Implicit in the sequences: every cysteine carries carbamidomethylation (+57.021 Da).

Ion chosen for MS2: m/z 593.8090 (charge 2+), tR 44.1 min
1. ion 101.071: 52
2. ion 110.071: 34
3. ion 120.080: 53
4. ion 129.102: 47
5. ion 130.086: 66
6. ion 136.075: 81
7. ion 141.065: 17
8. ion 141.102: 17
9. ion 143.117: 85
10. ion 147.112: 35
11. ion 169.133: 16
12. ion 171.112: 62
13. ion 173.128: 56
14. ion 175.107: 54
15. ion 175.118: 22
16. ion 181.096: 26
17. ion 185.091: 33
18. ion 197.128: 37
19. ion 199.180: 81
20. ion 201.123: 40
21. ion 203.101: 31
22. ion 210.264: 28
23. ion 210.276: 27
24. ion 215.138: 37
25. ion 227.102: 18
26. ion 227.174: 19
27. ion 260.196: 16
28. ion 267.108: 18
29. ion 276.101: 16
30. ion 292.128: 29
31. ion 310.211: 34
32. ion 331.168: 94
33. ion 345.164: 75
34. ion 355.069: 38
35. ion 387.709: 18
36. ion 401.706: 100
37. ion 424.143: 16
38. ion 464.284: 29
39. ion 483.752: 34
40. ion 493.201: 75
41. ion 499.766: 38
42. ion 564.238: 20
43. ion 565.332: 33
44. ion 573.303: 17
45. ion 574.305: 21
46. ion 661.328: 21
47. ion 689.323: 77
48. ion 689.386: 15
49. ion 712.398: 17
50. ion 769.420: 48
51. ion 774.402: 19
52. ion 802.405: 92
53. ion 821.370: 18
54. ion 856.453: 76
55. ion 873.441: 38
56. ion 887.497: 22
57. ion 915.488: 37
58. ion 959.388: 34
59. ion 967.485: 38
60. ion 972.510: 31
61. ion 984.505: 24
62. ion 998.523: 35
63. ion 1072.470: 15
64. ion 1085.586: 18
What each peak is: 101.071 Q immonium; 120.080 F immonium; 129.102 y1-H2O; 130.086 y1-NH3; 147.112 y1; 175.107 a2; 185.091 b2-H2O; 203.101 b2; 260.196 y2; 292.128 internal SGF; 464.284 y4; 483.752 y9-H2O 2+; 565.332 y5; 712.398 y6; 769.420 y7; 856.453 y8; 967.485 y9-NH3; 984.505 y9
Interpretation: TTQSGFTGFLK
Reliability: 0.99
Alternatives: none
Modified residues: none; Theoretical neutral mass: 1185.6030 Da; Cleavages seen: 8 of 10; Source protein: Uricase (LOC116298613, A0A6P8I6M1); Order taken from the database: G8-F9

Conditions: Taxon: Actinia fragacea. Enzyme: trypsin. The instrument used was Q Exactive HF.